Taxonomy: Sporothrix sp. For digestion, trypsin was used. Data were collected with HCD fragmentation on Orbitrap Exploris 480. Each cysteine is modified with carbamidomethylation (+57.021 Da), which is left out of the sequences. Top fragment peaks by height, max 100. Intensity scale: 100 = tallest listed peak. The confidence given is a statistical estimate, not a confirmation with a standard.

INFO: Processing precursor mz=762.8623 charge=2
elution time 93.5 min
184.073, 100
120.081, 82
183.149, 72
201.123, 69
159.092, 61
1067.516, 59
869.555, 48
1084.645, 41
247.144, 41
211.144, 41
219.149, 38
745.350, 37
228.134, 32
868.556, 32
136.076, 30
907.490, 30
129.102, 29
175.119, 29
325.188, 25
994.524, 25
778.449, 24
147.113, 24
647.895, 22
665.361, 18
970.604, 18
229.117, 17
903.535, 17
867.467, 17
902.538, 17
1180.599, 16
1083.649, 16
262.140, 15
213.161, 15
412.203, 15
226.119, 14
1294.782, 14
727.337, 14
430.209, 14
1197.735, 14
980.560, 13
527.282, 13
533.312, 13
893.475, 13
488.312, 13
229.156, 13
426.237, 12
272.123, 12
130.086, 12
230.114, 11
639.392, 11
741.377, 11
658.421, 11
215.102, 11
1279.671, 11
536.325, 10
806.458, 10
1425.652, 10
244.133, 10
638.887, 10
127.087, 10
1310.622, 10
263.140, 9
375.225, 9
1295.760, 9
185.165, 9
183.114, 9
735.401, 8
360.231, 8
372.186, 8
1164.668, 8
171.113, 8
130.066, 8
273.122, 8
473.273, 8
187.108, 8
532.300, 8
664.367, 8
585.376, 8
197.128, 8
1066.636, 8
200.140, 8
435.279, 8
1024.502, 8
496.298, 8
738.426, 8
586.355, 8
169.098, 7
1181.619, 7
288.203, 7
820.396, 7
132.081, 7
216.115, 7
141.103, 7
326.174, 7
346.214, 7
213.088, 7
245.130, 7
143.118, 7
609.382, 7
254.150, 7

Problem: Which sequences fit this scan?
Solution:
  VDGWCELETFLR 0.99

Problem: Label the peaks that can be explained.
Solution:
175.12 → y1
288.20 → y2
435.28 → y3
536.33 → y4
665.36 → y5
778.45 → y6
907.49 → y7
1067.52 → y8
1310.62 → y10
1425.65 → y11
215.10 → b2
272.12 → b3
187.11 → a2
244.13 → a3
120.08 → F immonium
159.09 → W immonium
Likely also present: FVVWTSAAFAALDK [z=2] - y1 147.11, b2 247.14, y2 262.14, b3 346.21, y3 375.23, y6 664.37, y7 735.40, y9 893.48, y10 994.52, y11 1180.60, y12 1279.67